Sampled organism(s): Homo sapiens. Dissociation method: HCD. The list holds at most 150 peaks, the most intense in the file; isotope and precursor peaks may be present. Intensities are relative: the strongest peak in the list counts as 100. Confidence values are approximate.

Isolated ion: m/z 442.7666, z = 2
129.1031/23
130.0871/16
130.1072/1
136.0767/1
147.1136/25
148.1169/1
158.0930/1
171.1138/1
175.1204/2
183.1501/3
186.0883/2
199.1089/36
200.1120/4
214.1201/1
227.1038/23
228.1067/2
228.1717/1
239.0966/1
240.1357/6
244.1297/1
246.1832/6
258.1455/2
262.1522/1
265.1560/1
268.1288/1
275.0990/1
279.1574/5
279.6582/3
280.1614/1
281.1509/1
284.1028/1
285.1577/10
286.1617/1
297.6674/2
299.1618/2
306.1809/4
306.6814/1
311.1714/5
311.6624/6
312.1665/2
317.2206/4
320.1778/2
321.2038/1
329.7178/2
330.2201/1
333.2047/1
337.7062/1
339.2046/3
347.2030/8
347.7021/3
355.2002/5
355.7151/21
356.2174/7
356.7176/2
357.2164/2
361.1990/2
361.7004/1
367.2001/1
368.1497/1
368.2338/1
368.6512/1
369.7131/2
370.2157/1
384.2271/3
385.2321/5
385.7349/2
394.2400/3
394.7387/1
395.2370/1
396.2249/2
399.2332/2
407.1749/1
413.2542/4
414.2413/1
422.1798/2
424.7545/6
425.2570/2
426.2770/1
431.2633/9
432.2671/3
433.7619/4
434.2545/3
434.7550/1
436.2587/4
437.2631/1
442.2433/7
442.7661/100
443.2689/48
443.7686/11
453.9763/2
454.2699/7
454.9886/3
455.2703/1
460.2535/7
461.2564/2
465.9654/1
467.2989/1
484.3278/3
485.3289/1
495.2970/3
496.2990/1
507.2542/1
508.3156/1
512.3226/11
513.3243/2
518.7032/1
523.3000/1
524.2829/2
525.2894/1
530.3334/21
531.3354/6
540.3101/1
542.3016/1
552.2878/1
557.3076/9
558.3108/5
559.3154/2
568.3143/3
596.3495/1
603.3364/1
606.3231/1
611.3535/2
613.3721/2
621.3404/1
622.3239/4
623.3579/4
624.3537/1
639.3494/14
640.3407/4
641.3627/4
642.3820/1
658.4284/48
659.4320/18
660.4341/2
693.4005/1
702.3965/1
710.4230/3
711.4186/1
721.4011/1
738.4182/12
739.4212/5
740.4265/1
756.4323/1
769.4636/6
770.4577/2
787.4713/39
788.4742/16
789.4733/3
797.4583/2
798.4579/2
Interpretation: PEKVNAVK [0.99]
Mods: none
Formula: C39H69N11O12
Protein match: Gamma-parvin (PARVG, Q9HBI0)
Organism: Homo sapiens
Stretches of unproven order: none
Peak identities: 147.11 y1, 246.18 y2, 317.22 y3, 431.26 y4, 530.33 y5, 658.43 y6, 329.72 y6++, 787.47 y7, 394.24 y7++, 227.10 b2, 355.20 b3, 454.27 b4, 568.31 b5, 639.35 b6, 320.18 b6++, 738.42 b7, 369.71 b7++, 129.10 y1-H2O, 130.09 y1-NH3, 228.17 y2-H2O, 413.25 y4-H2O, 414.24 y4-NH3, 321.20 y6-NH3++, 769.46 y7-H2O, 385.23 y7-H2O++, 436.26 b4-H2O, 621.34 b6-H2O, 622.32 b6-NH3, 311.17 b6-H2O++, 311.66 b6-NH3++, 361.20 b7-NH3++, 199.11 a2, 426.28 a4, 611.35 a6, 710.42 a7, 433.76 p-H2O++, 434.25 p-NH3++, 442.77 p++, 158.09 internal NA-CO, 171.11 internal AV, 186.09 internal NA, 214.12 internal VN, 240.14 internal EK-H2O, 258.15 internal EK, 285.16 internal VNA, 339.20 internal EKV-H2O, 357.22 internal EKV, 384.23 internal VNAV, 130.11 y1-H2O iso1, 148.12 y1 iso1, 200.11 a2 iso1, 228.11 b2 iso1, 286.16 internal VNA iso1, 312.17 b6-NH3++ iso1, 330.22 y6++ iso1, 361.70 b7-NH3++ iso1, 370.22 b7++ iso1, 385.73 y7-H2O++ iso1, 394.74 y7++ iso1, 395.24 y7++ iso2, 432.27 y4 iso1, 434.76 p-NH3++ iso1, 437.26 b4-H2O iso1, 443.27 p++ iso1, 443.77 p++ iso2, 455.27 b4 iso1, 531.34 y5 iso1, 659.43 y6 iso1, 660.43 y6 iso2, 739.42 b7 iso1, 740.43 b7 iso2, 788.47 y7 iso1, 789.47 y7 iso2